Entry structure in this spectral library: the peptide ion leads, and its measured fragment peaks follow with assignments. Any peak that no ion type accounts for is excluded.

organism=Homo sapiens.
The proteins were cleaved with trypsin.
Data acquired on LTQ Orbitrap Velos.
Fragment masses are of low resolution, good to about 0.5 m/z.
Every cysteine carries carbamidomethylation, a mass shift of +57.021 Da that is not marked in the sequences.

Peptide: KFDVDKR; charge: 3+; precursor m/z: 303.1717
120.1	3	imm. F
175.2	13	y1
250.3	8	y4-H2O^2
259.3	65	y4^2
316.7	7	y5^2
374.3	24	b3-NH3
375.3	4	b3-NH3 iso1
390.5	100	y6^2
418.3	16	y3
517.4	6	y4
Confidence: near certain, 99%

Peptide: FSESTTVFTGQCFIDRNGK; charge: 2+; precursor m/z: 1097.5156
346.2	8	b3-H2O
474.3	25	y4
589.5	10	y5
734.6	6	b7-H2O
822.1	12	y14^2
849.5	8	y7
872.8	6	y15^2
916.3	18	y16^2
980.8	13	y17^2
992.6	11	y8-NH3
1009.7	12	y8
1010.6	8	y8 iso1
1024.3	6	y18^2
1137.7	7	y9
1194.7	43	y10
1195.6	24	y10 iso1
1278.7	15	y11-NH3
1279.6	9	y11-NH3 iso1
1295.7	63	y11
1296.7	26	y11 iso1
1424.8	10	y12-H2O
1425.8	20	y12-NH3
1426.8	8	y12-NH3 iso1
1442.7	100	y12
1443.8	48	y12 iso1
1541.8	11	y13
1642.9	10	y14
1720.9	10	b15
1721.9	7	b15 iso1
Confidence: near certain, 99%